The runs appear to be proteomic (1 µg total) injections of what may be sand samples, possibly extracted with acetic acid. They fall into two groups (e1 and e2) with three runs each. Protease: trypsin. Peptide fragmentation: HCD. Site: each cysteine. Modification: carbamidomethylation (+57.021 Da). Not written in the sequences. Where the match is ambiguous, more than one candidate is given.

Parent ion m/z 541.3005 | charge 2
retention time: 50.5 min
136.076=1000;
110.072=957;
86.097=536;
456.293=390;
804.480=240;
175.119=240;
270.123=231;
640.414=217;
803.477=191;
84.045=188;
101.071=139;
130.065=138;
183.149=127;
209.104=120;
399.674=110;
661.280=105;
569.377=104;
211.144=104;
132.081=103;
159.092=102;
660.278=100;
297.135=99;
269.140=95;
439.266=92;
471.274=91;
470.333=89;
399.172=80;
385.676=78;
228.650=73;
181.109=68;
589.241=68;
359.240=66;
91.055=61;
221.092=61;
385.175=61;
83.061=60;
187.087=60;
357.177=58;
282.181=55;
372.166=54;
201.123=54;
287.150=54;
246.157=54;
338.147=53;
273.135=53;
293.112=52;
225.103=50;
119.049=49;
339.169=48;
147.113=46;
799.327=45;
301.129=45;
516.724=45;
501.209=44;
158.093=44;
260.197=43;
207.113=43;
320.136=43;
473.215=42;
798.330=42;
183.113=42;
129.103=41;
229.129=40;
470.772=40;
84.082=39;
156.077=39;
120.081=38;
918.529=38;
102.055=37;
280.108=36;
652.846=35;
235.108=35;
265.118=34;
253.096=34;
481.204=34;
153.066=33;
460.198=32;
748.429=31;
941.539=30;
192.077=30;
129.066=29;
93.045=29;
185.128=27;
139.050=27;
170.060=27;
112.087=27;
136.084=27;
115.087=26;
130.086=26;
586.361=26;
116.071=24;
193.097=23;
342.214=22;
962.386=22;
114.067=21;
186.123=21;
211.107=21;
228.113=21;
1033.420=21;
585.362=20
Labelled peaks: y1+ 147.11, y2+ 260.20, y4+ 470.33, y5+ 585.36, y6+ 748.43, y8+ 918.53, b2+ 221.09, y1-H2O+ 129.10, y1-NH3+ 130.09, a2+ 193.10, immonium K-NH3 84.08, immonium L/I 86.10, immonium Y 136.08
Call: YGLYDPILK (0.99)
PTMs: none | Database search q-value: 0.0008 | Observed mass: 1080.586 Da
Probably mixed in: QWYEAHYALPLAR, charge 3, m/z 539.95; its peaks: y1+ 175.12, y2+ 246.16, y3+ 359.24, y4+ 456.29, y5+ 569.38, y6+ 640.41, y7+ 803.48